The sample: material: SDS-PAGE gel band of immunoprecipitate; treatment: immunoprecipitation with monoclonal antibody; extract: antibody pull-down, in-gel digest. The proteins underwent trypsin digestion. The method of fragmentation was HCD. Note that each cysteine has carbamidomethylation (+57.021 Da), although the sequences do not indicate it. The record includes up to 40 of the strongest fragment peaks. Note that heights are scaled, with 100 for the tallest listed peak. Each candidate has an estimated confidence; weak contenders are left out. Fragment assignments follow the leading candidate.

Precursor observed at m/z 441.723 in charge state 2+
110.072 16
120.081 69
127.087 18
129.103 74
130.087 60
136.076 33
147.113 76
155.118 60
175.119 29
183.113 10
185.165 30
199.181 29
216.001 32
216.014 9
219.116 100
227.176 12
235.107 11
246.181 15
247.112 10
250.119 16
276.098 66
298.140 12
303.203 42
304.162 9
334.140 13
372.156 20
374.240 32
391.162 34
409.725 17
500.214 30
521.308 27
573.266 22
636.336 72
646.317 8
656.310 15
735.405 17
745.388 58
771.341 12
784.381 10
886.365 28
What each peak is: y1 at 147.113, y2 at 246.181, y3 at 303.203, y4 at 374.240, y5 at 521.308, y6 at 636.336, y7 at 735.405, b2 at 247.112, y1-H2O at 129.103, y1-NH3 at 130.087, b2-CH4SO at 183.113, b3-CH4SO at 298.140, b6-CH4SO at 573.266, a2 at 219.116, a3 at 334.140, precursor-CH4SO(2+) at 409.725, internal-DFAG at 391.162, imm. F at 120.081
Assignment: M(ox)VDFAGVK (99%)
Modifications: oxidation on M1 | Formula: C39H63N9O12S | Calculated monoisotopic mass: 881.4317 Da | Matched intensity: 56% | Protein: Catechol O-methyltransferase (COMT, P21964) | Taxon: Homo sapiens